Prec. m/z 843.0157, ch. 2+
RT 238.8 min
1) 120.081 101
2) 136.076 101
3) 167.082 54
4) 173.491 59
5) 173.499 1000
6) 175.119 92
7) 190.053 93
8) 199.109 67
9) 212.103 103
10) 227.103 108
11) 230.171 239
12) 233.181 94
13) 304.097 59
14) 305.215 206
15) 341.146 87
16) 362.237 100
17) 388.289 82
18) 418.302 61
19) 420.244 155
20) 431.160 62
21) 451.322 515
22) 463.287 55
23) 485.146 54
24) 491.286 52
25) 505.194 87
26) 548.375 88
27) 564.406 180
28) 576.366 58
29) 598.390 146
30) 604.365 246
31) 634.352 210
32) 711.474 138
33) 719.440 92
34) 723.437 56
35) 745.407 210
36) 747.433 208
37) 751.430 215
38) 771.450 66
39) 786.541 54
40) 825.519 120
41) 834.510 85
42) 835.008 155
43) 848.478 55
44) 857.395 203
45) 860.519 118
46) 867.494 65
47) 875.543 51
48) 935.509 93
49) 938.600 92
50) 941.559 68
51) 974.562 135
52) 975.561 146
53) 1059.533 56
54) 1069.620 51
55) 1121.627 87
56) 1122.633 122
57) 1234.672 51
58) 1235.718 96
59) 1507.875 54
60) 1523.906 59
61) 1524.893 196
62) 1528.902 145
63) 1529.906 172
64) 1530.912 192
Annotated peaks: y1 at 451.322 | y2 at 598.390 | y3 at 711.474 | y4 at 825.519 | y5 at 938.600 | b1 at 418.302 | b4 at 747.433 | b5 at 860.519 | b6 at 974.562 | b7-H2O at 1069.620 | p-NH3(2+) at 834.510 | imm F at 120.081 | whole tag at 305.215 | p-NH3(2+) isotope at 835.008 | b6 isotope at 975.561
Top hit: [TMTpro]-LQ[Deamidated]EALNLFK[TMTpro]
Confidence in the match: probable, 85%
Close rivals: none found
Monoisotopic mass: 1684.0057 Da
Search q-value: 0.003
Observed mass: 1684.017 Da

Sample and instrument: The analysed material came from Mus musculus. Protein digestion was performed with trypsin. How were the spectra acquired? On Orbitrap Fusion, using HCD.